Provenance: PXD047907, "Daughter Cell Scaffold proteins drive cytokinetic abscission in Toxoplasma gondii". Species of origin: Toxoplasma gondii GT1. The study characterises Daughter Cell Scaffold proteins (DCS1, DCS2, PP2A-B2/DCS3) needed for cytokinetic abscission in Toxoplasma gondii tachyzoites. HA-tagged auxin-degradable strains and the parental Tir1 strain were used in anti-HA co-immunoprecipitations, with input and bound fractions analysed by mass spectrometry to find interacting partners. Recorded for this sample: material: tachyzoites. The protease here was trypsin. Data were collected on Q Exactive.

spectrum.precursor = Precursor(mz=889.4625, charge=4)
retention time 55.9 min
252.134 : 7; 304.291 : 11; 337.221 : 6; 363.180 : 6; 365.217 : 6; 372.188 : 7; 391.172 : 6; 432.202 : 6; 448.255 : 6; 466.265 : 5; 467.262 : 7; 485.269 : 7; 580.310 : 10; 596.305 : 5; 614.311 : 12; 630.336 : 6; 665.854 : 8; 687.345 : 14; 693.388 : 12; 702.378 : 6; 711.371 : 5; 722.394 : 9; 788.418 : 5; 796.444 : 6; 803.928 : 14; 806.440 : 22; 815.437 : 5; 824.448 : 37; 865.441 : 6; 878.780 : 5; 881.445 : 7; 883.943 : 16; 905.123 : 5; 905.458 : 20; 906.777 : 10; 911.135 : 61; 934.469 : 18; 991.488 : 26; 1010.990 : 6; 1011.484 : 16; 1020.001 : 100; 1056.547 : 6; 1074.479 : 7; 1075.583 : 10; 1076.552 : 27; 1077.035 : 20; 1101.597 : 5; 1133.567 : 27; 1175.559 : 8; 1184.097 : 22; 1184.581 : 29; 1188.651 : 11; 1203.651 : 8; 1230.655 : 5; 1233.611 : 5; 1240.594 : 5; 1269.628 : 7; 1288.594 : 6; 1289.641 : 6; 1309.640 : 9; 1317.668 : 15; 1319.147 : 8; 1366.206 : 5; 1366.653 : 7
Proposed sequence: EKNIEPLPPGITNLGNTC[Carbamidomethyl]YLASVLQMLRPC[Carbamidomethyl]R - 0.99
Molecular formula: C154H256N44O46S3; Precursor error: +0.0 ppm; Bonds covered: 19 of 30; Taxon: Toxoplasma gondii; Stretches of unproven order: E1-N3, P9-G10, S22-R28, P29-R31
Annotation:
252.134	internal PPG
365.217	internal LPPG
372.188	b3
432.202	y3
466.265	internal PPGIT
467.262	b4-H2O
485.269	b4
580.310	internal PPGITN
596.305	b5-H2O
614.311	b5
630.336	y10++
665.854	y11++
702.378	b13++
711.371	b6
722.394	y12++
803.928	y13++
806.440	b7-H2O
824.448	b7
878.780	y23+++
883.943	y14++
911.135	y24+++
934.469	y15++
991.488	y16++
1010.990	y17-H2O++
1011.484	y17-NH3++
1020.001	y17++
1056.547	y8-NH3
1075.583	b10
1076.552	y18++
1133.567	y19++
1175.559	y20-NH3++
1184.097	y20++
1188.651	b11
1289.641	b24-NH3++
1317.668	y23++
1366.206	y24++